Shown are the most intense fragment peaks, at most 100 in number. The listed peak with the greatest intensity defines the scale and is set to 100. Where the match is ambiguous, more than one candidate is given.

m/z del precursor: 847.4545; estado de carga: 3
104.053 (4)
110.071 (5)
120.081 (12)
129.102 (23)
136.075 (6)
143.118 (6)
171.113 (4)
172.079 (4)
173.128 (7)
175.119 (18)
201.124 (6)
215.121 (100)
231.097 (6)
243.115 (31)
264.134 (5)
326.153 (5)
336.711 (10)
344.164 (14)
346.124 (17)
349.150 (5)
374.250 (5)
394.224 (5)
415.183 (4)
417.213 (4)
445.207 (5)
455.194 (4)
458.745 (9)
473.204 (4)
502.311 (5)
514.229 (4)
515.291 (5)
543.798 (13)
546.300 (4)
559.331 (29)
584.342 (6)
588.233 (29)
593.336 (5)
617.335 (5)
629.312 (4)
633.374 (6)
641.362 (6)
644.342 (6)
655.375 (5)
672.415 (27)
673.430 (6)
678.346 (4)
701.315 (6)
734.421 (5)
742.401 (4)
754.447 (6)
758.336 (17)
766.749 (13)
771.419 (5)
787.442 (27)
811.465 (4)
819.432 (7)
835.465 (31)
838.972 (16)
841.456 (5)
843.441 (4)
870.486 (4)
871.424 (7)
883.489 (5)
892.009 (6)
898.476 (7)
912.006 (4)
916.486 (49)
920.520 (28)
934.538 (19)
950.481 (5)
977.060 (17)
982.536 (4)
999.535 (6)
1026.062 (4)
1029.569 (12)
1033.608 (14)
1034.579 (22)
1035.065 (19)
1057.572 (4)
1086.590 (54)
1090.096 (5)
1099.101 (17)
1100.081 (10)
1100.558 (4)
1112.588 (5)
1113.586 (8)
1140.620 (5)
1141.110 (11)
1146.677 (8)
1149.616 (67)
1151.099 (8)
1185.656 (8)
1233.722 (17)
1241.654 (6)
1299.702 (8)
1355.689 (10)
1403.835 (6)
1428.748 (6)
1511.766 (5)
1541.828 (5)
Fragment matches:
175.119	y1
374.250	y3
502.311	y4
559.331	y5
672.415	y6
336.711	y6++
787.442	y7
394.224	y7++
916.486	y8
458.745	y8++
1029.569	y9
515.291	y9++
1086.590	y10
543.798	y10++
1185.656	y11
593.336	y11++
1299.702	y12
1428.748	y13
1541.828	y14
771.419	y14++
835.465	y15++
892.009	y16++
920.520	y17++
977.060	y18++
1034.579	y19++
1099.101	y20++
1149.616	y21++
766.749	y21+++
243.115	b2
344.164	b3
473.204	b4
588.233	b5
701.315	b6
758.336	b7
871.424	b8
1241.654	b11
1355.689	b12
678.346	b12++
1511.766	b14
898.476	y8-H2O
883.489	y16-NH3++
912.006	y17-NH3++
1026.062	y19-NH3++
1090.096	y20-H2O++
1140.620	y21-H2O++
1141.110	y21-NH3++
326.153	b3-H2O
455.194	b4-H2O
215.121	a2
841.456	p-H2O+++
143.118	int. LG-CO
171.113	int. LG
231.097	int. TE
346.124	int. TED
415.183	int. EDLG
Peptide: (+26)-CITEDLGIKLENVGIEDLGQAKR
Conf.: very likely
Bond coverage: 20 of 22
Precursor neutral mass: 2539.342 Da
Residues the ladder does not order: C1-I2, A21-K22

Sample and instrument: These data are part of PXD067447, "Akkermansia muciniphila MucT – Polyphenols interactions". Derived from Akkermansia muciniphila ATCC BAA-835. Sample conditions: strain: MucT (ATCC BAA-835); material: cells; medium: basal medium; treatment: vehicle control; time: 21 h. The proteins were cleaved with trypsin. Which instrument and fragmentation? Orbitrap Exploris 480 and HCD.